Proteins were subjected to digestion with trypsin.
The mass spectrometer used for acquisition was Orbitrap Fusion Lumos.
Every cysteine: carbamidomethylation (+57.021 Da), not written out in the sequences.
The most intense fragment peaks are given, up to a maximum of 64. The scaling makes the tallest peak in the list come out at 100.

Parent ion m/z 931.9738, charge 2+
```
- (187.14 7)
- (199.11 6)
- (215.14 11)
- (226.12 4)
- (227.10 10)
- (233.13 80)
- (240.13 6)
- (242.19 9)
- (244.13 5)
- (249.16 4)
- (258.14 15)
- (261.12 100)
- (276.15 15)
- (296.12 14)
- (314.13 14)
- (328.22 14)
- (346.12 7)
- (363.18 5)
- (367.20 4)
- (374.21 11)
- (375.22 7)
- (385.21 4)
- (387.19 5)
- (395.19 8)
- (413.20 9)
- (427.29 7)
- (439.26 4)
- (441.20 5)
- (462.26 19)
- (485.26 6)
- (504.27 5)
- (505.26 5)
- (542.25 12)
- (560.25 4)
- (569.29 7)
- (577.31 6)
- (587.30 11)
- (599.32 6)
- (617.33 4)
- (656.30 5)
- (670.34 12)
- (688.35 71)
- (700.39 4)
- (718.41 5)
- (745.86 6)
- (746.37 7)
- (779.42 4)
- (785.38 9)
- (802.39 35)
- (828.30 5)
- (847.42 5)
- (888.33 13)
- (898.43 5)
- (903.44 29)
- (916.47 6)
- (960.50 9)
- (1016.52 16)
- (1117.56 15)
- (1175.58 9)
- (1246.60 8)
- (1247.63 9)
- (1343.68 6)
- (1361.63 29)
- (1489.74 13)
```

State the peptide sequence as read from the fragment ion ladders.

The neutral mass is 1861.933 Da for the 2+ precursor at m/z 931.9738.

y ions, from the C-terminus, starting at water plus a proton (19.018):
y2 276.15: +257.13 = possibly A + W, or E + K, or R + T
y3 375.22: +99.07 = V
y4 462.26: +87.04 = S
y6 688.35: +226.09 = possibly E + P
y7 802.39: +114.04 = N
y8 903.44: +101.05 = T
y9 1016.52: +113.08 = L/I
y10 1117.56: +101.04 = T
y11 1246.60: +129.04 = E
y12 1361.63: +115.03 = D
y13 1489.74: +128.11 = K
Step from the final y ion to the whole peptide (MH+): 373.20 = a gap, left open

b ions in order from the N-terminus, measured from a proton (1.007):
b2 261.12: +260.11 = possibly L/I + M(+15.99), or P + Y
b3 374.21: +113.09 = L/I
b5 617.33: +243.12 = possibly D + K, or G + W, or R + S
b6 746.37: +129.04 = E
b7 847.42: +101.05 = T
b8 960.50: +113.08 = L/I
b10 1175.58: +215.08 = possibly N + T, or Q + S

Result: [260.11]LKDETLTN[226.09]SV[257.13], incomplete where a mass is shown. I and L are not distinguished.

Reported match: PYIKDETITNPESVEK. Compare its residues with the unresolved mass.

260.11: PY, 260.116 by calculation
226.09: PE, 226.095 by calculation
257.13: EK, 257.138 by calculation
Calculated mass 1861.931 Da; observed 1861.933 Da.

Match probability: 0.99
Peak labels: 276.15 y2 | 375.22 y3 | 462.26 y4 | 688.35 y6 | 802.39 y7 | 903.44 y8 | 1016.52 y9 | 1117.56 y10 | 1246.60 y11 | 1361.63 y12 | 1489.74 y13 | 261.12 b2 | 374.21 b3 | 617.33 b5 | 746.37 b6 | 847.42 b7 | 960.50 b8 | 1175.58 b10 | 258.14 y2-18 | 670.34 y6-18 | 599.32 b5-18 | 233.13 a2 | 187.14 TI-28 internal | 199.11 PE-28 internal | 215.14 TI internal | 227.10 PE internal | 242.19 IK internal | 244.13 KD internal | 296.12 PES-18 internal | 314.13 PES internal | 346.12 DET internal | 413.20 PESV internal | 542.25 PESVE internal